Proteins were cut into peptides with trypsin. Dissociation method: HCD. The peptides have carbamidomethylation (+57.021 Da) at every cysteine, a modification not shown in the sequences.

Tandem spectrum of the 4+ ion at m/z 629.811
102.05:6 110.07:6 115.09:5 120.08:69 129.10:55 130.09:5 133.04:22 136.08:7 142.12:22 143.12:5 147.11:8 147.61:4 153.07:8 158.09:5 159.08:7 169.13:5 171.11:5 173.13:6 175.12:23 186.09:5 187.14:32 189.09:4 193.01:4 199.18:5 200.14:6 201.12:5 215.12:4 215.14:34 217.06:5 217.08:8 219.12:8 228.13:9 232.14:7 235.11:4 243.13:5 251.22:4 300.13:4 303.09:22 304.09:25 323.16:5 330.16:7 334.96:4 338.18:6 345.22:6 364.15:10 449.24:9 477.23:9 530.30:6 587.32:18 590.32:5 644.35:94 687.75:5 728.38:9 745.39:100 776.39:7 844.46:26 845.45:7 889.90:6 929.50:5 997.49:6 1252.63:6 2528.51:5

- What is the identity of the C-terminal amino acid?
  The residue is arginine (R).

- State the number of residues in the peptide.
  The peptide has 23 residues.

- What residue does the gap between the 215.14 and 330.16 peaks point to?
  The match is aspartate (D): gap 115.02, residue mass 115.03.

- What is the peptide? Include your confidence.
  * ITDFIKFDTGNLCM(ox)VTGGANLGR	99%

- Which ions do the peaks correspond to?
  175.12 y1+; 232.14 y2+; 345.22 y3+; 530.30 y5+; 587.32 y6+; 644.35 y7+; 745.39 y8+; 844.46 y9+; 215.14 b2+; 330.16 b3+; 477.23 b4+; 590.32 b5+; 1252.63 b11+; 158.09 y1-NH3+; 187.14 a2+; 449.24 a4+; 143.12 internal-LG-CO; 159.08 internal-TG; 171.11 internal-LG; 173.13 internal-VT-CO; 186.09 internal-AN; 189.09 internal-TD-CO; 200.14 internal-NL-CO; 201.12 internal-VT; 217.08 internal-TD; 228.13 internal-NL; 300.13 internal-GGAN; 364.15 internal-TDF; 120.08 immonium F; 133.04 immonium C(cam)